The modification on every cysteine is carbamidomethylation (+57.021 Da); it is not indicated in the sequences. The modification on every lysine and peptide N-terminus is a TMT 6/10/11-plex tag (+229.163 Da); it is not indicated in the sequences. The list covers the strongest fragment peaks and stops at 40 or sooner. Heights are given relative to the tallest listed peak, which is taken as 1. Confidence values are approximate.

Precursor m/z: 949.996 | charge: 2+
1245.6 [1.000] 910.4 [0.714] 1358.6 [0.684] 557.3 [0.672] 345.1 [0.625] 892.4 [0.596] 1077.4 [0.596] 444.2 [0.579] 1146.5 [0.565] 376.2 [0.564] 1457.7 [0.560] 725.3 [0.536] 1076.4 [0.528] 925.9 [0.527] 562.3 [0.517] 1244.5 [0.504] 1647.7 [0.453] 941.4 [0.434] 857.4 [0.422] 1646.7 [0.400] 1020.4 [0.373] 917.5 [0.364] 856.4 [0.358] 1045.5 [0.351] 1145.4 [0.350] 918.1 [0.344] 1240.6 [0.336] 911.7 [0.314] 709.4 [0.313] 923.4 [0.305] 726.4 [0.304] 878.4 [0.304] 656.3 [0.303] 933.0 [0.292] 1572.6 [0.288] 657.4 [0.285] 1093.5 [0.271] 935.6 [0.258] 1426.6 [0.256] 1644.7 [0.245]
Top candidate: DVLVS[Phospho]GYFFWK
Chance of being right: 99%
PTMs: phosphorylation on S5
Molecular formula: C85[13C]8H134N15[15N]2O23P
Protein's organism: Homo sapiens
Observed mass: 1897.977 Da
Stretches of unproven order: G6-Y7
Interpreted peaks: b1 345.1, y1 376.2, b2 444.2, b3 557.3, y2 562.3, b4 656.3, y3 709.4, b5-98 725.3, b5-98 13C 726.4, y4 856.4, y6 1076.4, y8-98 1244.5

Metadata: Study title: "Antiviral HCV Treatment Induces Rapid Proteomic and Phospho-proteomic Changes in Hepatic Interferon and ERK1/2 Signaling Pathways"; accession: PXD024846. The sample under study is from Homo sapiens. Instrument | Orbitrap Fusion. Fragment tolerance: 0.5 m/z.